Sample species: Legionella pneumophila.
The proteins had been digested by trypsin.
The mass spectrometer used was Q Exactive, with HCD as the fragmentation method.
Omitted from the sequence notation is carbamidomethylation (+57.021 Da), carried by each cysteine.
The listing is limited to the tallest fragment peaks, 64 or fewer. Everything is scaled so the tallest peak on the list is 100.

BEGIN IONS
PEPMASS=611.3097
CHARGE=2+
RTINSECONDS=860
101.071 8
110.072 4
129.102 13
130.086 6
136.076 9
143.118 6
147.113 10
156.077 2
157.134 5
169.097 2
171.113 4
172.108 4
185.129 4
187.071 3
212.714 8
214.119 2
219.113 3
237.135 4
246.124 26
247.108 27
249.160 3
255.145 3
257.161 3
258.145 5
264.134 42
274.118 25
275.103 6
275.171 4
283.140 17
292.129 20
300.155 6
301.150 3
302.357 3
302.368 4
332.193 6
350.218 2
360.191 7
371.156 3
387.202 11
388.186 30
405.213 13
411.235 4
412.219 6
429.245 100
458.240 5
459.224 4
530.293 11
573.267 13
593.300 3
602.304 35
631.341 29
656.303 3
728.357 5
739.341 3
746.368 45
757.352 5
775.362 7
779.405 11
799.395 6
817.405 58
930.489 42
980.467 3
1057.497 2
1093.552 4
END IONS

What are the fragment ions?
147.113,y1
275.171,y2
332.193,y3
429.245,y4
530.293,y5
631.341,y6
746.368,y7
817.405,y8
930.489,y9
1093.552,y10
292.129,b2
405.213,b3
129.102,y1-H2O
130.086,y1-NH3
257.161,y2-H2O
258.145,y2-NH3
411.235,y4-H2O
412.219,y4-NH3
728.357,y7-H2O
799.395,y8-H2O
274.118,b2-H2O
275.103,b2-NH3
387.202,b3-H2O
388.186,b3-NH3
458.240,b4-H2O
459.224,b4-NH3
573.267,b5-H2O
775.362,b7-H2O
1057.497,b10-H2O
101.071,a1
264.134,a2
602.304,precursor-H2O++
157.134,int LA-CO
185.129,int LA
187.071,int AD
283.140,int PGQ
300.155,int LAD
136.076,imm. Y

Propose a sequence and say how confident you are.
QYLADTTPGQK (0.99)